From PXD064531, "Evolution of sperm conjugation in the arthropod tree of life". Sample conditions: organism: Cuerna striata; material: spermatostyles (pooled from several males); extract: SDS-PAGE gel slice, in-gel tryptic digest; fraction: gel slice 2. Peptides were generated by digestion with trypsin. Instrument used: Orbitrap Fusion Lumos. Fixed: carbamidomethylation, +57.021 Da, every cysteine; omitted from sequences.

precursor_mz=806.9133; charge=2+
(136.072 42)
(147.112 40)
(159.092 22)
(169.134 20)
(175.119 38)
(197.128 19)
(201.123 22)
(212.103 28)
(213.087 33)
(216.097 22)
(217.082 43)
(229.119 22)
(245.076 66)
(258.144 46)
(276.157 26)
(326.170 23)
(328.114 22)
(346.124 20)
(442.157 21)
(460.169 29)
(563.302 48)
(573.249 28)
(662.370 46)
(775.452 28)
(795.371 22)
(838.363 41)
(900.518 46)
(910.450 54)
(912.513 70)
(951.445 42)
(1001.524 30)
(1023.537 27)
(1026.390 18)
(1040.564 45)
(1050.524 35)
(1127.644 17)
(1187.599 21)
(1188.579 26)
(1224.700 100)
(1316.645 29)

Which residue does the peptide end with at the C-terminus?
Lysine, K.

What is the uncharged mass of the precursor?
Taking the proton mass 1.00728 off the m/z and then multiplying by 2 gives 1611.812 Da.

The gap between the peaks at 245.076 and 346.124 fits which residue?
It works out to 101.048, which fits threonine (T) (residue mass 101.048).

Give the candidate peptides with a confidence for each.
DETNIQHLVSSLEK
Match confidence: 99%
Other candidates: -

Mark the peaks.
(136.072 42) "unknown"
(147.112 40) "y1"
(159.092 22) "unknown"
(169.134 20) "unknown"
(175.119 38) "unknown"
(197.128 19) "unknown"
(201.123 22) "SL internal"
(212.103 28) "unknown"
(213.087 33) "unknown"
(216.097 22) "TN internal"
(217.082 43) "a2"
(229.119 22) "unknown"
(245.076 66) "b2"
(258.144 46) "y2-H2O"
(276.157 26) "y2"
(326.170 23) "unknown"
(328.114 22) "b3-H2O"
(346.124 20) "b3"
(442.157 21) "b4-H2O"
(460.169 29) "b4"
(563.302 48) "y5"
(573.249 28) "b5"
(662.370 46) "y6"
(775.452 28) "y7"
(795.371 22) "unknown"
(838.363 41) "b7"
(900.518 46) "unknown"
(910.450 54) "unknown"
(912.513 70) "y8"
(951.445 42) "b8"
(1001.524 30) "unknown"
(1023.537 27) "y9-NH3"
(1026.390 18) "unknown"
(1040.564 45) "y9"
(1050.524 35) "b9"
(1127.644 17) "unknown"
(1187.599 21) "unknown"
(1188.579 26) "unknown"
(1224.700 100) "unknown"
(1316.645 29) "unknown"

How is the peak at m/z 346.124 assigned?
m/z 346.124 is b3: the first 3 residues (DET), charge 1+.

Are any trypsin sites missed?
None were missed.

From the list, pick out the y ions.
y1, y2, y5, y6, y7, y8 and y9.

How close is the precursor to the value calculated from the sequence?
Taking 806.9125 as the calculated m/z, the error equals +1.0 ppm.